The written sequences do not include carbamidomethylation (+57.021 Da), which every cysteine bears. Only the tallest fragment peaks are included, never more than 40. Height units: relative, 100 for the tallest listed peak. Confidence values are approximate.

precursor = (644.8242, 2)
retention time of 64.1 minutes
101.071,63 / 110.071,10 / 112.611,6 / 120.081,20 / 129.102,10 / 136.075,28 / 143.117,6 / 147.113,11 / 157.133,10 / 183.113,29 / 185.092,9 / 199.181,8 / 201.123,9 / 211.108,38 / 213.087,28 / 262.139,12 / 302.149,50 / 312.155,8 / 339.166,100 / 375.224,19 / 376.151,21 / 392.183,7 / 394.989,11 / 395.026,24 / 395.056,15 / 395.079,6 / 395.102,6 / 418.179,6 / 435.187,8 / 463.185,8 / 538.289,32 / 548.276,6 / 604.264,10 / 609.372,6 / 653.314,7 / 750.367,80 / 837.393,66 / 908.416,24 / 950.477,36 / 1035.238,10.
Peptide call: [Gln->pyro-Glu]-QVQLSPDYLDK 99%
Modifications: cyclisation to pyroglutamate on the N-terminus
Theoretical neutral mass: 1287.6347 Da
Precursor mass error: -0.6 ppm
Share of listed intensity explained: 72%
Protein match: 2-phosphoxylose phosphatase 1 (A0A3Q0KN94)
Position in protein: 60-70
Order not fixed by the main ion series: Q1-V2
Ion assignments:
* 147.11 = y1 +K
* 262.14 = y2 +D
* 375.22 = y3 +L
* 538.29 = y4 +Y
* 653.31 = y5 +D
* 750.37 = y6 +P
* 837.39 = y7 +S
* 950.48 = y8 +L
* 211.11 = b2 +[Gln->pyro-Glu]-QV
* 339.17 = b3 +Q
* 129.10 = y1-H2O
* 183.11 = a2
* 185.09 = int. SP
* 201.12 = int. LS
* 213.09 = int. PD
* 376.15 = int. PDY
* 392.18 = int. DYL
* 463.19 = int. SPDY
* 604.26 = int. PDYLD
* 101.07 = immonium Q
* 136.08 = immonium Y

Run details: The sample originates from Schistosoma mansoni. Conditions of this sample: material: esophageal fragment of adult worm; time: adult, 45 days after mouse infection. Protease: trypsin. The measurements were made on Q Exactive HF.